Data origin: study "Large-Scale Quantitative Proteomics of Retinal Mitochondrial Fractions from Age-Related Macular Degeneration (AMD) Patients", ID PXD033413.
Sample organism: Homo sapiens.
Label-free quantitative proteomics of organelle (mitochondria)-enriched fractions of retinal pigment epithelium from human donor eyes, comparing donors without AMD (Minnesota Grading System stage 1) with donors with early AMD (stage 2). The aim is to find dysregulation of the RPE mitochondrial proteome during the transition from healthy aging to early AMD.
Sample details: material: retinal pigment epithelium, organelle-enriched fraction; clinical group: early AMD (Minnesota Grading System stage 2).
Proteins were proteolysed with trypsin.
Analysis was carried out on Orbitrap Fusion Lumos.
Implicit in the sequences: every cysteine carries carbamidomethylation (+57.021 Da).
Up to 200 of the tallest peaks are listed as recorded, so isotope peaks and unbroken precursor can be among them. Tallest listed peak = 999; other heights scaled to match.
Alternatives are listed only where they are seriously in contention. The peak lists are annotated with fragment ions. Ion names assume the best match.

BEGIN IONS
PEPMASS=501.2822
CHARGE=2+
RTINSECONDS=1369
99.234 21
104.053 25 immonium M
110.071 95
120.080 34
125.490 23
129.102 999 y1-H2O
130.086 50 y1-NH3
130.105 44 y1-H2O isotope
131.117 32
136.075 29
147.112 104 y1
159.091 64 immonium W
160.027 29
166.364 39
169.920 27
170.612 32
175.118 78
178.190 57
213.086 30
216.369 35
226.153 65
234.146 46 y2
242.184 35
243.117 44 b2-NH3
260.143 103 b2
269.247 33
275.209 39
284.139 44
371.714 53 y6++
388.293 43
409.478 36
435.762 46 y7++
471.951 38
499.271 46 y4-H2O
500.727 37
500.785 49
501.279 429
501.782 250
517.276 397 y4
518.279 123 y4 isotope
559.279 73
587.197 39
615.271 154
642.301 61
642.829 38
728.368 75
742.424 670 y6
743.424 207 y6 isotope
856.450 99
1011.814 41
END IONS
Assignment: MKPKPWSK
Probability: 0.98
Molecular formula: C47H76N12O10S
Bond coverage: 5 of 7
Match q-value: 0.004
Protein: Large ribosomal subunit protein bL19m (MRPL19, P49406)
Residues: 224-231
Taxon: Homo sapiens
Observed mass: 1000.550 Da
Residues whose order the peaks leave open: P3-K4, P5-W6